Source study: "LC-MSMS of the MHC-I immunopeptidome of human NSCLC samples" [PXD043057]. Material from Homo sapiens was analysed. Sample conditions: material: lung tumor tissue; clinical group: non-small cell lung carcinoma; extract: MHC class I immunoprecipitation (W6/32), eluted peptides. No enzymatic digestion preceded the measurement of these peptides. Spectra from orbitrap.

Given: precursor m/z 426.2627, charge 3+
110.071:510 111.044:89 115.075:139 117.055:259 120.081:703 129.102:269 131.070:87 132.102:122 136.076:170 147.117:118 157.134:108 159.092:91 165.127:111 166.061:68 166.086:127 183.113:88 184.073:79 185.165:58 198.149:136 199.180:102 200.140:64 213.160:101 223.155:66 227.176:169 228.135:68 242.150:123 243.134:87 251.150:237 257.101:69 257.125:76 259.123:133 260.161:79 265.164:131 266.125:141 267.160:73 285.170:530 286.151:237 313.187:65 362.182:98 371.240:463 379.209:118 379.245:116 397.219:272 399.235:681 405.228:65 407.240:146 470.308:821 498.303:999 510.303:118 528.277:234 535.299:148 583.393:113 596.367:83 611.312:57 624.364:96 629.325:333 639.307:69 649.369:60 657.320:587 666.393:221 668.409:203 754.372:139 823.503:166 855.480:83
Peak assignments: 132.102 -> y1 +L, 260.161 -> y2 +Q, 397.219 -> y3 +H, 510.303 -> y4 +L, 666.393 -> y6 +GV, 286.151 -> b2 +RE, 399.235 -> b3 +I, 498.303 -> b4 +V, 668.409 -> b6 +IG, 242.150 -> y2-H2O, 243.134 -> y2-NH3, 379.209 -> y3-H2O, 649.369 -> y6-NH3, 371.240 -> a3, 470.308 -> a4, 407.240 -> int GVLH, 110.071 -> H immonium
ID: REIVIGVLHQL
Certainty: 99%
Close rivals: none in contention
Modified residues: none; Monoisotopic mass: 1275.7663 Da; Precursor mass error: -0.0 ppm; Explained intensity: 43%; Backbone bonds with an ion: 9 of 10; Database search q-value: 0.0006; Protein match: Max-like protein X (MLX, Q9UH92); Residues: 283-293; Protein's organism: Homo sapiens; Order taken from the database: R1-E2